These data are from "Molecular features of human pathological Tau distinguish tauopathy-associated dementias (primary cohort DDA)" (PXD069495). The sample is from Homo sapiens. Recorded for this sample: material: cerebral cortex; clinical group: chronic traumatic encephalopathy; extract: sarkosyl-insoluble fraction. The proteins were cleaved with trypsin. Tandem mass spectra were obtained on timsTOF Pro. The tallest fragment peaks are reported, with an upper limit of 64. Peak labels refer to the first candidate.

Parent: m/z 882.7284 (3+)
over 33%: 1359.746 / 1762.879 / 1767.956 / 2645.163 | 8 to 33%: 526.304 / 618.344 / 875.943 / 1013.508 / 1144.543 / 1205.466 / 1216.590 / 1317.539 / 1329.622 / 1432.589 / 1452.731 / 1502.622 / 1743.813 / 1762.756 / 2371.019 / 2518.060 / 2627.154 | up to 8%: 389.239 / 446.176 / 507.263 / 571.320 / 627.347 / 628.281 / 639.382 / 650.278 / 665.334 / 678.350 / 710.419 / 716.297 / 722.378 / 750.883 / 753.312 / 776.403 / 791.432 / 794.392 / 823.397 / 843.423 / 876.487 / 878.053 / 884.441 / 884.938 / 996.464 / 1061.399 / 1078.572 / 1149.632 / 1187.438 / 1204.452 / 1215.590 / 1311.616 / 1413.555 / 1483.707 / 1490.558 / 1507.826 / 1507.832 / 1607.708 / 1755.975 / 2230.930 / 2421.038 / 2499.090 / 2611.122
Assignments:
* 389.239 = y3
* 526.304 = y4
* 639.382 = y5
* 710.419 = y6
* 1013.508 = y8
* 507.263 = y8²⁺
* 1144.543 = y9
* 1215.590 = y10
* 1329.622 = y11
* 2421.038 = y20
* 2518.060 = y21
* 1204.452 = b10
* 1317.539 = b11
* 716.297 = b12²⁺
* 1502.622 = b13
* 2371.019 = b20
* 1311.616 = y11-H2O
* 1187.438 = b10-NH3
* 650.278 = b11-H2O²⁺
* 1413.555 = b12-H2O
Best hit: KPDC[Propionamide]DDWESGLNAMEC[Propionamide]ALHLEK, high
Modified residues: propionamide on C4 and propionamide on C16; Elemental formula: C111H172N30O39S3; Error: +2.8 ppm; Intensity explained: 25%; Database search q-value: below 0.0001; Protein's organism: Homo sapiens; Precursor neutral mass: 2645.163 Da